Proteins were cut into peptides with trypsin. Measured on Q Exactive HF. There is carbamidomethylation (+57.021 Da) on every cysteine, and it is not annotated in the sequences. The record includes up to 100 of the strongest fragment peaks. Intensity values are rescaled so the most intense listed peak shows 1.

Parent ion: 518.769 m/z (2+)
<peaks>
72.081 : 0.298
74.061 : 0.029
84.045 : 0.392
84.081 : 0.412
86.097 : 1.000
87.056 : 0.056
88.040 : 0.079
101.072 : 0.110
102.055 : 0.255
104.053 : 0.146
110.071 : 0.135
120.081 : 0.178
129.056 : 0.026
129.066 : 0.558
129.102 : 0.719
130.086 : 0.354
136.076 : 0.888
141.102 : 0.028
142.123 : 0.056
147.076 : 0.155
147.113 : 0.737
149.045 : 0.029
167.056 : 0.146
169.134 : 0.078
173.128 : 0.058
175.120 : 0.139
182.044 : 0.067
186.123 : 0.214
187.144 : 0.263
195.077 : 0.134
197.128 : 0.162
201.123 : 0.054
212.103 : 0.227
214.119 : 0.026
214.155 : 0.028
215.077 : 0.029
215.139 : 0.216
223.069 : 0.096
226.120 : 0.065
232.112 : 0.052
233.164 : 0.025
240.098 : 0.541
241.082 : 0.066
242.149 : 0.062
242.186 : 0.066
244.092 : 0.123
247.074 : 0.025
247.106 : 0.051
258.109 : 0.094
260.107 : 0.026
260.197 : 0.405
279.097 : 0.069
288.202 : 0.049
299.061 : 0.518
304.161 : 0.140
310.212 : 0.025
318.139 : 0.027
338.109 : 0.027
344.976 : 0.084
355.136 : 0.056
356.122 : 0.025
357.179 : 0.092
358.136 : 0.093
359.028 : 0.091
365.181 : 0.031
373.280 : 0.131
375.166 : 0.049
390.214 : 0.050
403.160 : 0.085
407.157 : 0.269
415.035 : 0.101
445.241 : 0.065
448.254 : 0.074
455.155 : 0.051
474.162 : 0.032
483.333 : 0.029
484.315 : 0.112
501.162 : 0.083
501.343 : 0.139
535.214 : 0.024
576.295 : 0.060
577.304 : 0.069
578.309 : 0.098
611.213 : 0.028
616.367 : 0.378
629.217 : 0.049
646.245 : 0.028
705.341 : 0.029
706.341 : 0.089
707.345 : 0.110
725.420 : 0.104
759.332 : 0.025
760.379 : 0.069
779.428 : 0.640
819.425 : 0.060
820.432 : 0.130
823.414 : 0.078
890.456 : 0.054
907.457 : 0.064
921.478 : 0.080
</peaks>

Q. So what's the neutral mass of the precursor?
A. With 1.00728 as the proton mass, (m/z − 1.00728) × 2 = 1035.523 Da.

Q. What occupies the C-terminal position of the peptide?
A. Lysine (K).

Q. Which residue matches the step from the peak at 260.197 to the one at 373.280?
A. Difference 113.083, in line with leucine or isoleucine (L/I) (residue mass 113.084).

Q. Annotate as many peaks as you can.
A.
147.11,y1
260.20,y2
373.28,y3
501.34,y4
616.37,y5
779.43,y6
390.21,y6++
258.11,b2
129.10,y1-H2O
130.09,y1-NH3
242.19,y2-H2O
484.32,y4-NH3
890.46,y7-NH3
445.24,y7-H2O++
240.10,b2-H2O
241.08,b2-NH3
403.16,b3-H2O
646.25,b5-H2O
759.33,b6-H2O
102.06,a1
214.16,internal-QI-CO
242.15,internal-QI
244.09,internal-DQ
279.10,internal-YD
357.18,internal-DQI
407.16,internal-QYD
535.21,internal-QYDQ
84.05,immonium E-H2O
84.08,immonium K-NH3
86.10,immonium L/I
88.04,immonium D
101.07,immonium Q
136.08,immonium Y

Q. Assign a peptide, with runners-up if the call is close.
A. EQYDQILK (prob. 99%)